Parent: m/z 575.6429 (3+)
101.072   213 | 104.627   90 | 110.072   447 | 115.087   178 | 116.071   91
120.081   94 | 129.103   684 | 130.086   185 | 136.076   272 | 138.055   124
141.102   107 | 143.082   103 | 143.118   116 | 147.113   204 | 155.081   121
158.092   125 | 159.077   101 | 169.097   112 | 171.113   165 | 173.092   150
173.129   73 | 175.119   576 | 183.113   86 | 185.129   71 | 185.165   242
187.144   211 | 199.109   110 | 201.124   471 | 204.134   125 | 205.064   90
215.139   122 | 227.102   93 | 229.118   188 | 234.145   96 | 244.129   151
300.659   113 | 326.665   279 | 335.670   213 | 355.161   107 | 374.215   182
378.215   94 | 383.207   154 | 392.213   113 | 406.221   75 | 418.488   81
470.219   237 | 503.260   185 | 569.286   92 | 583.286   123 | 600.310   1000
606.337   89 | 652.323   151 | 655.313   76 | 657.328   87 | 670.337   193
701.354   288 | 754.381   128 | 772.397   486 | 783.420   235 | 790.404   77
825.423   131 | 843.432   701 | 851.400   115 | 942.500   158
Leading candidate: KM[+15.9949]GHVTIVAATPEQAR
Confidence in the match: 0.99
Modifications: oxidation on M2
Elemental formula: C73H125N23O23S
Precursor mass error: +1.7 ppm
Cleavages seen: 11 of 15
Species: Bordetella bronchiseptica
Peak assignments: 175.119 (y1), 374.215 (y3), 503.260 (y4), 600.310 (y5), 300.659 (y5^2+), 701.354 (y6), 772.397 (y7), 843.432 (y8), 942.500 (y9), 470.219 (b4), 569.286 (b5), 670.337 (b6), 335.670 (b6^2+), 783.420 (b7), 392.213 (b7^2+), 158.092 (y1-NH3), 583.286 (y5-NH3), 754.381 (y7-H2O), 825.423 (y8-H2O), 790.404 (y15-NH3^2+), 406.221 (b4-CH4SO), 227.102 (b4-NH3^2+), 606.337 (b6-CH4SO), 652.323 (b6-H2O), 326.665 (b6-H2O^2+), 383.207 (b7-H2O^2+), 115.087 (internal-AA-CO), 143.082 (internal-AA), 143.118 (internal-VA-CO), 155.081 (internal-AT-H2O), 171.113 (internal-VA), 173.092 (internal-AT), 173.129 (internal-VT-CO), 183.113 (internal-VT-H2O), 187.144 (internal-TI-CO), 199.109 (internal-TP), 201.124 (internal-VT), 205.064 (internal-M[+15.9949]G), 215.139 (internal-TI), 244.129 (internal-AAT), 355.161 (internal-PEQ), 101.072 (Q immonium), 110.072 (H immonium)

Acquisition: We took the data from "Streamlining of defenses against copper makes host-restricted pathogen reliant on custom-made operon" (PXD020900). The origin of the sample is Bordetella bronchiseptica. Conditions of this sample: material: cells; medium: Stainer-Scholte medium. Digested with trypsin. Note that the instrument was Q Exactive.